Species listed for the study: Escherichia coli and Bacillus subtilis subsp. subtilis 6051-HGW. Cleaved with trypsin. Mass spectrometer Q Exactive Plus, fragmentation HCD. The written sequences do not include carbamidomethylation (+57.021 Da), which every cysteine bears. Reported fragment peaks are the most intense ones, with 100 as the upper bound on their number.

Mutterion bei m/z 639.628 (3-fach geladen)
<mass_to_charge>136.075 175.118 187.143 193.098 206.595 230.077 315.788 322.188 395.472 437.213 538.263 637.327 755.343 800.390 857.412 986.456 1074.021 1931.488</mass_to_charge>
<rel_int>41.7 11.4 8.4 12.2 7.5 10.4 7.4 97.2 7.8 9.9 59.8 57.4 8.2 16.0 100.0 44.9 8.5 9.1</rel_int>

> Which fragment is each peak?
  857.412 y7
  322.188 y2
  538.263 y4
  637.327 y5
  986.456 y8
  136.075 Imm-Y
  800.390 y6
  175.118 y1
  230.077 b2
  437.213 y3

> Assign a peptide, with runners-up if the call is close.
#1 NDTGMLAEVEGYVTDFR - confident

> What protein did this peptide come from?
Flagellar secretion chaperone FliS (fliS, P39739, Bacillus subtilis), residues 96 to 112.

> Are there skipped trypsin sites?
Zero.

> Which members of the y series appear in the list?
y1, y2, y3, y4, y5, y6, y7 and y8.

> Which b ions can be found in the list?
b2.